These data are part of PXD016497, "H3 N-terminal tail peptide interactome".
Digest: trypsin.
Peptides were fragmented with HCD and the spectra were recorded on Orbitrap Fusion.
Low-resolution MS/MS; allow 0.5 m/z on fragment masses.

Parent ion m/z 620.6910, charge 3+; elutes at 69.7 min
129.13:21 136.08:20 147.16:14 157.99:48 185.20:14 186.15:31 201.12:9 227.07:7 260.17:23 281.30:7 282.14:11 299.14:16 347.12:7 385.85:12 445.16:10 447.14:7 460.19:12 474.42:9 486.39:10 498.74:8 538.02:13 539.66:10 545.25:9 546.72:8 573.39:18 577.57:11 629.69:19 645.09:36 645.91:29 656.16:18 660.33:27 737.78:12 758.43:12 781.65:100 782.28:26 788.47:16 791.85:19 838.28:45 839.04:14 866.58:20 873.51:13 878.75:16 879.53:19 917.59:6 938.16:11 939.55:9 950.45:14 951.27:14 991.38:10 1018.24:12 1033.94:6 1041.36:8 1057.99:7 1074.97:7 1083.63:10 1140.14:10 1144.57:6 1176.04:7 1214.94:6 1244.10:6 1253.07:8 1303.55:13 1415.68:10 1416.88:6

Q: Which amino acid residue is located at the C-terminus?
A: K = lysine.

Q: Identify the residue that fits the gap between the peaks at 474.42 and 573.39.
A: The step is 98.97; valine (V) has residue mass 99.07 and matches it.

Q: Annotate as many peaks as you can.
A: 147.16 (y_1), 260.17 (y_2), 474.42 (y_4), 573.39 (y_5), 645.09 (y_11²⁺), 737.78 (y_13²⁺), 781.65 (y_14²⁺), 838.28 (y_15²⁺), 873.51 (y_16²⁺), 186.15 (b_2), 299.14 (b_3), 129.13 (y_1-H2O), 282.14 (b_3-NH3), 157.99 (a_2), 136.08 (immonium Y)

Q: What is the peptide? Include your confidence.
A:
- NALSADLRSPVYVTILK [very strong]

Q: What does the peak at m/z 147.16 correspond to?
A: Peak m/z 147.16 -> y_1: the last residue (K), charge 1+.

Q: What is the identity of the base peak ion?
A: The signal at m/z 781.65 corresponds to y_14²⁺, namely the last 14 residues (SADLRSPVYVTILK), charge 2+.

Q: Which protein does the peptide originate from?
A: Aminopeptidase (XELAEV_18043197mg, A0A974BW98), residues 771 to 787.